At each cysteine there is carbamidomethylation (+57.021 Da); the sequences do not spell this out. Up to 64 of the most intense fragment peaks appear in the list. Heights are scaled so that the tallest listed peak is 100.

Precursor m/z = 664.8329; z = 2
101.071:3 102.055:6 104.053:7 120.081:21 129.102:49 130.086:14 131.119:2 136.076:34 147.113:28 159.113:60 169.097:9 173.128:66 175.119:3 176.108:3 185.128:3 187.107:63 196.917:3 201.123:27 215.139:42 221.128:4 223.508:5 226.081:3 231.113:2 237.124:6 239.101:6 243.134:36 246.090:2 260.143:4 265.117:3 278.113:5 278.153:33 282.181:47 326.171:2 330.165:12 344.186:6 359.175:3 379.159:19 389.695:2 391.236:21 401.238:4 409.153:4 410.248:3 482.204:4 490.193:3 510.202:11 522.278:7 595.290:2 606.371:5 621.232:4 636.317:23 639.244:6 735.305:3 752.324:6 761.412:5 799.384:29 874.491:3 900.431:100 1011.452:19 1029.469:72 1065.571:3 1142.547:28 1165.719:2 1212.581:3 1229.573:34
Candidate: VSLETYNMIMK (secure)
Modified residues: none
Calculated monoisotopic mass: 1327.6516 Da
Bond coverage: 9 of 10
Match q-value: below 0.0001
Organism: Nitrososphaera viennensis
Observed mass: 1327.651 Da
Order not fixed by the main ion series: V1-S2
Peaks accounted for: 147.113: y1, 278.153: y2, 391.236: y3, 522.278: y4, 636.317: y5, 799.384: y6, 900.431: y7, 1029.469: y8, 1142.547: y9, 187.107: b2, 129.102: y1-H2O, 130.086: y1-NH3, 260.143: y2-H2O, 1011.452: y8-H2O, 169.097: b2-H2O, 282.181: b3-H2O, 159.113: a2, 173.128: internal-SL-CO, 201.123: internal-SL, 215.139: internal-LE-CO, 237.124: internal-TY-CO, 243.134: internal-LE, 246.090: internal-NM, 265.117: internal-TY, 278.113: internal-YN, 330.165: internal-SLE, 359.175: internal-NMI, 379.159: internal-TYN, 409.153: internal-YNM, 510.202: internal-TYNM, 102.055: imm(E), 104.053: imm(M), 136.076: imm(Y)

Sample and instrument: The sample under study is from Nitrososphaera viennensis EN76. The sample was digested using trypsin. Run on Q Exactive Plus. Note that fragments of known charge are reported as if singly charged.